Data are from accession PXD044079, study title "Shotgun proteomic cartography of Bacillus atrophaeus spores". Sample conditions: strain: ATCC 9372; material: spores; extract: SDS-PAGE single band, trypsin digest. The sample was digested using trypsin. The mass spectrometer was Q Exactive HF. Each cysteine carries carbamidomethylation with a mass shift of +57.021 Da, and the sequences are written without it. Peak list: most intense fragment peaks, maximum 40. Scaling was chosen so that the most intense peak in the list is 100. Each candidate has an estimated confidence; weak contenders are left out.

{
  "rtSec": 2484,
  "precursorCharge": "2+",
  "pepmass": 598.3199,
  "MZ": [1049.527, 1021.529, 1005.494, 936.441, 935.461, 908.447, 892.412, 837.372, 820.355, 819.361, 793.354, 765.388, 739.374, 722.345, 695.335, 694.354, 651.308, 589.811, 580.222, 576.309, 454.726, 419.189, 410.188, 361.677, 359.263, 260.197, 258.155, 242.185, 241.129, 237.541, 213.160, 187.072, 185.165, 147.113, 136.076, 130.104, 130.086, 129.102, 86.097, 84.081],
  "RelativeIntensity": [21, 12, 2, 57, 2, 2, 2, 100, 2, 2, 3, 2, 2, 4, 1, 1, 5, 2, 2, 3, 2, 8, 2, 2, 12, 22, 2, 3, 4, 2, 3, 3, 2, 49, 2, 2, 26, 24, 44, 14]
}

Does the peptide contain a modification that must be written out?
No, nothing to report.

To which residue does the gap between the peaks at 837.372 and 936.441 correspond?
Difference 99.069, in line with valine (V) (residue mass 99.068).

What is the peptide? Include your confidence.
TRETYADVIK, probability 99%

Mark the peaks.
84.081 is immonium K-17, 86.097 is immonium L/I, 129.102 is y(1)-18, 130.086 is y(1)-17, 130.104 is y(1)-18 isotope, 136.076 is immonium Y, 147.113 is y(1), 185.165 is int(VI-28), 187.072 is int(AD), 213.160 is int(VI), 241.129 is b(2)-17, 242.185 is y(2)-18, 258.155 is b(2), 260.197 is y(2), 359.263 is y(3), 361.677 is b(6)^2+, 410.188 is b(7)-18^2+, 419.189 is b(7)^2+, 589.811 is parent-17^2+, 651.308 is b(5), 694.354 is a(6), 722.345 is b(6), 819.361 is b(7)-18, 837.372 is b(7), 908.447 is a(8), 936.441 is b(8), 1021.529 is a(9), 1049.527 is b(9)

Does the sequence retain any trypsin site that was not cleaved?
The count is 1, after R2.

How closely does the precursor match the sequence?
From the calculated m/z, 598.3195, an error of +0.7 ppm follows.

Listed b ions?
b2, b5, b6, b7, b8 and b9.